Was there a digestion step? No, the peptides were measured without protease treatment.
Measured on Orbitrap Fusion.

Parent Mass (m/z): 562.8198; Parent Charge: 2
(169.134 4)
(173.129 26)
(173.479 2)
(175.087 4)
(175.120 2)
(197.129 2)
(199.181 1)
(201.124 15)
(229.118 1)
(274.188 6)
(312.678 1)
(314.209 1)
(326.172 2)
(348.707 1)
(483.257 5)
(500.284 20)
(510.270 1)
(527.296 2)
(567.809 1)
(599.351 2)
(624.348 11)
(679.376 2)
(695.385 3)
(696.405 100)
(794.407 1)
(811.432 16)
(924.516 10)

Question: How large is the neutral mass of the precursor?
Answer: Take the m/z, subtract 1.00728, multiply what remains by 2, and you get 1123.625 Da.

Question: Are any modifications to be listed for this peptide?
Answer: None.

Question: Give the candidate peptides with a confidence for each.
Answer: SLLDPVPEVR
Estimated probability: 99%
Competing matches: none

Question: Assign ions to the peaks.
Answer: y(6) at 696.41; a(2) at 173.13; y(4) at 500.28; y(7) at 811.43; b(2) at 201.12; y(8) at 924.52; y(2) at 274.19; y(4)-NH3 at 483.26; int(PV-CO) at 169.13; int(PV) at 197.13; y(1) at 175.12; y(5) at 599.35; int(LDP) at 326.17; y(6)-NH3 at 679.38; b(3) at 314.21; y(6) 2+ at 348.71; y(7)-NH3 at 794.41; int(LD) at 229.12

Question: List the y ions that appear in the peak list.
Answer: y1, y2, y4, y5, y6, y7 and y8.

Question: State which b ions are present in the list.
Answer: b2 and b3.

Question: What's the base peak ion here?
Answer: m/z 696.405 is labelled y(6), which refers to the last 6 residues (PVPEVR), charge 1+.

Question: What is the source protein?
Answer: Stalled ribosome sensor GCN1 (GCN1, Q92616), residues 1665 to 1674.